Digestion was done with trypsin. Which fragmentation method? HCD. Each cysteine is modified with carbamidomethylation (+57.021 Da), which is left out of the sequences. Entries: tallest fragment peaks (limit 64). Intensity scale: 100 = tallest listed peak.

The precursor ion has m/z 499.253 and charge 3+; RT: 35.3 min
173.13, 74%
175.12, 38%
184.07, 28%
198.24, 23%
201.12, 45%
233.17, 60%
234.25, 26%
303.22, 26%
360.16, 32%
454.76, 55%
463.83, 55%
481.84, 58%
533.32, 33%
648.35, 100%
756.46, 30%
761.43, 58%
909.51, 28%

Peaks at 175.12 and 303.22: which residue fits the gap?
Gap: 128.10 | Match: lysine (K) | Residue mass: 128.09

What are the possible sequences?
NNMDLFIDMVKR - very strong

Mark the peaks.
{"175.12": "y1", "303.22": "y2", "533.32": "y4", "648.35": "y5", "761.43": "y6", "454.76": "y7++", "360.16": "int(MDL)"}

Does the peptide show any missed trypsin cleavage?
1 missed: after K11.

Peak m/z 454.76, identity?
Peak at m/z 454.76, assigned y7++: the last 7 residues (FIDMVKR), charge 2+.